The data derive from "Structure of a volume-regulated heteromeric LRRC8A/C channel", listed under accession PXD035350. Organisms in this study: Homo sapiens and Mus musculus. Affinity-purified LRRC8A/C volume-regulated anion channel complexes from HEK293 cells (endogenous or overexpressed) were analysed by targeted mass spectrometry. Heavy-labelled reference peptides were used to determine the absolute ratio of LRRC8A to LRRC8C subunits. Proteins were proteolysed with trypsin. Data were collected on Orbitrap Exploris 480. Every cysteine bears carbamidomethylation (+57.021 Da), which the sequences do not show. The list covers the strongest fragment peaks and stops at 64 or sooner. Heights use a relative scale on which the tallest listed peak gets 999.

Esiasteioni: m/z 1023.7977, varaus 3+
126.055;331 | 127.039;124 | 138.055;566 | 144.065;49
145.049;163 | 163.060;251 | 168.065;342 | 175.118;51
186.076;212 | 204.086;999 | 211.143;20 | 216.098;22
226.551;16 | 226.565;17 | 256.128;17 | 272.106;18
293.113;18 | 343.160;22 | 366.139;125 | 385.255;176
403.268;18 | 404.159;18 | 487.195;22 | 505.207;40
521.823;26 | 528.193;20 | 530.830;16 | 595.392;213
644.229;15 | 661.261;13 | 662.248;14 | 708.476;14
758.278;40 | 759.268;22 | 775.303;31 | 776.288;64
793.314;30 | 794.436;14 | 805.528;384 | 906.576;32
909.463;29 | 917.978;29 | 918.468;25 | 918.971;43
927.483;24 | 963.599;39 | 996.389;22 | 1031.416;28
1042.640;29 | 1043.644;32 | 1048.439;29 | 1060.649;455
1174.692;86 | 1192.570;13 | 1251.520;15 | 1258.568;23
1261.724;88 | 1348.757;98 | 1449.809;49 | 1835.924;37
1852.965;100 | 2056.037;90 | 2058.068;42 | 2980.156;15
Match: ASMN[Glycan:HexNAc2Hex5]TSSNPGTPLPLPLR, 90%
Mods: an N-glycan of composition HexNAc2Hex5 on N4; Chemical formula: C125H209N25O61S; Calculated mass: 3068.3741 Da; Mass error: -0.9 ppm; Bonds covered: 12 of 17; Protein match: Volume-regulated anion channel subunit LRRC8B (LRRC8B, Q6P9F7); Protein's organism: Homo sapiens; Measured neutral mass: 3068.371 Da; Residues whose order the peaks leave open: A1-N4, P14-L15, P16-L17
Fragment ions:
175.118 y1
385.255 y3
595.392 y5
708.476 y6
805.528 y7
403.268 y7²⁺
906.576 y8
963.599 y9
1060.649 y10
530.830 y10²⁺
1174.692 y11
1261.724 y12
1348.757 y13
1449.809 y14
404.159 b4
505.207 b5
793.314 b8
1048.439 b11
1258.568 b13
1042.640 y10-H2O
521.823 y10-H2O²⁺
272.106 b3-H2O
487.195 b5-H2O
661.261 b7-H2O
662.248 b7-NH3
775.303 b8-H2O
776.288 b8-NH3
1031.416 b11-NH3
138.055 HexNAc fragment
144.065 HexNAc fragment
168.065 HexNAc-2H2O
186.076 HexNAc-H2O
204.086 HexNAc
366.139 HexHexNAc
528.193 Hex2HexNAc
1852.965 Y0
2056.037 Y1
211.143 PL internal
216.098 NT internal
256.128 PGT internal
1043.644 y10-H2O isotope